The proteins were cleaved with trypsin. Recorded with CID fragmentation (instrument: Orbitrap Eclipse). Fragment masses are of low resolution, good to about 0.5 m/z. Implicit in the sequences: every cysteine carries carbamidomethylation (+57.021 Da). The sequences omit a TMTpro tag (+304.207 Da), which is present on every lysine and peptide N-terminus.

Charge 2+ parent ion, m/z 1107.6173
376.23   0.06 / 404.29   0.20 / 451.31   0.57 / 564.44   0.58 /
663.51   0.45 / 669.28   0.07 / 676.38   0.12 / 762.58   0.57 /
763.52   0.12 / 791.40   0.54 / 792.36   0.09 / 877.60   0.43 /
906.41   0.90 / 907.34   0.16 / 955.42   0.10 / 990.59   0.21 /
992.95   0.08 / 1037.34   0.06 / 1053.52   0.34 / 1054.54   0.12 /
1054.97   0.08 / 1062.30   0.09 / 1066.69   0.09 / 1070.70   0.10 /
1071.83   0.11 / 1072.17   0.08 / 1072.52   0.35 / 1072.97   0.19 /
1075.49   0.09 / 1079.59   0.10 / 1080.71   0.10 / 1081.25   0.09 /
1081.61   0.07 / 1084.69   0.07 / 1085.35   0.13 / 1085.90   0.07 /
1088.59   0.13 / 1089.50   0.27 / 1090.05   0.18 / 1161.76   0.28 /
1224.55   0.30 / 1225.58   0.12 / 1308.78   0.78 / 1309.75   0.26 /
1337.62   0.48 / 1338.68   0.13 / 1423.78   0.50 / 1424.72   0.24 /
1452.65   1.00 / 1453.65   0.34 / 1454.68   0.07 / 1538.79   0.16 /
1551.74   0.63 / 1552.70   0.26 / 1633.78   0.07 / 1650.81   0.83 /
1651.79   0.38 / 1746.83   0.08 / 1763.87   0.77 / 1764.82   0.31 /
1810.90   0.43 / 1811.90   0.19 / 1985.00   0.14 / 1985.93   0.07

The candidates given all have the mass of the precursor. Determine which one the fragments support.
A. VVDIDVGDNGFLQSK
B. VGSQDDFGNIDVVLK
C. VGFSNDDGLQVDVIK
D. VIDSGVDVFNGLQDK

B.

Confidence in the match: 0.99
Ions assigned: 376.23 is a1, 404.29 is b1, 451.31 is y1, 564.44 is y2, 663.51 is y3, 676.38 is b4, 762.58 is y4, 763.52 is y4 isotope, 791.40 is b5, 792.36 is b5 isotope, 877.60 is y5, 906.41 is b6, 907.34 is b6 isotope, 990.59 is y6, 1053.52 is b7, 1054.54 is b7 isotope, 1161.76 is y8, 1224.55 is b9, 1225.58 is b9 isotope, 1308.78 is y9, 1309.75 is y9 isotope, 1337.62 is b10, 1338.68 is b10 isotope, 1423.78 is y10, 1424.72 is y10 isotope, 1452.65 is b11, 1453.65 is b11 isotope, 1538.79 is y11, 1551.74 is b12, 1552.70 is b12 isotope, 1633.78 is b13-NH3, 1650.81 is b13, 1651.79 is b13 isotope, 1746.83 is b14-NH3, 1763.87 is b14, 1764.82 is b14 isotope, 1810.90 is y14, 1811.90 is y14 isotope